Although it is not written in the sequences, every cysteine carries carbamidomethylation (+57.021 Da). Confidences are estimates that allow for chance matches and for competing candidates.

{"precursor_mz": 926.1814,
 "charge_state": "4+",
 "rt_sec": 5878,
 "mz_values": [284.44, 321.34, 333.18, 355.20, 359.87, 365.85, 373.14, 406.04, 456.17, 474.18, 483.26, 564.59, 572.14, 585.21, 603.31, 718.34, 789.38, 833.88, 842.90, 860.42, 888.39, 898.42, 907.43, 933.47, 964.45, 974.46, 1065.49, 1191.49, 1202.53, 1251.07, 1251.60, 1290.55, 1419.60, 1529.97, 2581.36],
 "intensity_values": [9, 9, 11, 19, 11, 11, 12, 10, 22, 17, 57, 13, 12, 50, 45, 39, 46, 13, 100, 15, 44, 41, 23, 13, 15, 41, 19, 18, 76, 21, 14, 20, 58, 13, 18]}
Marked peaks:
y_3+: 333.18
y_7+: 603.31
y_8+: 718.34
y_9+: 789.38
y_10+: 860.42
y_11+: 974.46
y_13+: 1202.53
y_17++: 842.90
y_18++: 907.43
b_3+: 373.14
b_4+: 474.18
b_10+: 1191.49
b_11+: 1290.55
b_12+: 1419.60
b_15++: 888.39
y_18-H2O++: 898.42
b_4-H2O+: 456.17
b_5-H2O+: 585.21
int. PEK: 355.20
int. PEKQ: 483.26
First choice: [+42.0106]-SQDTEVDMKDVELNELEPEKQPMNAADGAAAGEK (0.90)
Modified residues: acetylation on the N-terminus
Cleavages seen: 15 of 33
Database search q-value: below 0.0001
Species: Mus musculus
Measured neutral mass: 3700.696 Da
Stretches of unproven order: S1-D3, E5-D10, L13-E15, P18-Q21, P22-M23, G28-A31, G32-K34

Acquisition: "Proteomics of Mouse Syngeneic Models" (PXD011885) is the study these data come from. Sample: Mus musculus. Sample conditions: strain: EL4; tumor type: T cell lymphoma; extract: membrane-enriched fraction. Protease for the digest: trypsin. Spectra from Q Exactive, fragmentation method HCD.